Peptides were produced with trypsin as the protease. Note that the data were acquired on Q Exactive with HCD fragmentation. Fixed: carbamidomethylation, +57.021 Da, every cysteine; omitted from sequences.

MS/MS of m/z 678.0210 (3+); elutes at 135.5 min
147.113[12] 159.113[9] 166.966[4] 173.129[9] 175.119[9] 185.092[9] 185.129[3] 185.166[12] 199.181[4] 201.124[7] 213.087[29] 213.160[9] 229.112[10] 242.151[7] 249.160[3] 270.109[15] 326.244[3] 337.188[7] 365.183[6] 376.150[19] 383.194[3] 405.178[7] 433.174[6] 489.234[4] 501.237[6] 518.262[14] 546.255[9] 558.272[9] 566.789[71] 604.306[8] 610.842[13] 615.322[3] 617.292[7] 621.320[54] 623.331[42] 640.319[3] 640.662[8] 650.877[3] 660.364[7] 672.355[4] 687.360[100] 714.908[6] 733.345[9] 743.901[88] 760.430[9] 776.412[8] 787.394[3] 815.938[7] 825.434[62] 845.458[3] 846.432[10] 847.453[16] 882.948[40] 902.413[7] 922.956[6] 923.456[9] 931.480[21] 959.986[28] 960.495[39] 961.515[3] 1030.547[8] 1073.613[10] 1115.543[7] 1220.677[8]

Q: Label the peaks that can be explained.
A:
175.119  y1 +R
518.262  y8 2+
566.789  y9 2+ +P
623.331  y10 2+ +I
687.360  y11 2+ +Q
743.901  y12 2+ +L
825.434  y13 2+ +Y
882.948  y14 2+ +N(+0.98)
931.480  y15 2+ +P
621.320  y15 3+
959.986  y16 2+ +G
383.194  b4
546.255  b5 +Y
787.394  b7 +LQ
1115.543  y9-NH3
558.272  y9-NH3 2+
922.956  y15-NH3 2+
365.183  b4-H2O
185.092  internal PN(+0.98)-CO
213.087  internal PN(+0.98)
242.151  internal LQ
270.109  internal GPN(+0.98)
376.150  internal PN(+0.98)Y
433.174  internal GPN(+0.98)Y
489.234  internal PN(+0.98)YL
617.292  internal PN(+0.98)YLQ
923.456  y15-NH3 2+ isotope
960.495  y16 2+ isotope

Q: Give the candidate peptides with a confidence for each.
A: LGPN(+0.98)YLQIPVNCPYRAR
Confidence in the match: 99%
Other contenders: n/a